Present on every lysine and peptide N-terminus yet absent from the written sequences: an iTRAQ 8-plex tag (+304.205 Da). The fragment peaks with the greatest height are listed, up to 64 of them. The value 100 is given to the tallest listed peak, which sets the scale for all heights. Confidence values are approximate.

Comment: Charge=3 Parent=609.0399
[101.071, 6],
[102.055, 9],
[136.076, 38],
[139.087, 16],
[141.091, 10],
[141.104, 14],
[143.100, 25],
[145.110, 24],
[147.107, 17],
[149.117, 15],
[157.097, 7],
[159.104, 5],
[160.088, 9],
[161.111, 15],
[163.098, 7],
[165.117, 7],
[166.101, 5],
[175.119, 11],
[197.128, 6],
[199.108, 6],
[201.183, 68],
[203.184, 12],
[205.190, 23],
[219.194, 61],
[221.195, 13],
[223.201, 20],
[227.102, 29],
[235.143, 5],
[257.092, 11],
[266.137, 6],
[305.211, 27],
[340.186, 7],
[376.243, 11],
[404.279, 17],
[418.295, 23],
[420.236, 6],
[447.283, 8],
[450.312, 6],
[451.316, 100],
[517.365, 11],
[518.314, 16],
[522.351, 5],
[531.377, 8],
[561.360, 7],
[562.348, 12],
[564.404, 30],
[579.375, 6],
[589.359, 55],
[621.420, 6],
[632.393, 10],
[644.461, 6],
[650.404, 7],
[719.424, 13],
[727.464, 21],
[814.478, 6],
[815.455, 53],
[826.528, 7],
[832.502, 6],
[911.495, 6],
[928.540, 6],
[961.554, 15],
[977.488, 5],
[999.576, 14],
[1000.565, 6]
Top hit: AAAAPEIAVYLK
How sure: 99%
Modified residues: only the fixed ones | Monoisotopic mass: 1824.0970 Da | Error: +0.5 ppm | Bond coverage: 10 of 11 | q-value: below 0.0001 | Protein match: Serine/threonine-protein phosphatase 2A activator (A0A3Q1ETY7) | Taxon: Acanthochromis polyacanthus
Ions assigned: y1 451.316 | y2 564.404 | y3 727.464 | y4 826.528 | b1 376.243 | b2 447.283 | b3 518.314 | b4 589.359 | b6 815.455 | b7 928.540 | b8 999.576 | a4 561.360 | int PEI 340.186 | imm. E 102.055 | imm. Y 136.076 | whole tag 305.211

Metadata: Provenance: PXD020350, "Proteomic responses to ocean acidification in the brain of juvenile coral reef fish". Taxon: Acanthochromis polyacanthus. Peptides were generated by digestion with trypsin. Which instrument? Q Exactive HF.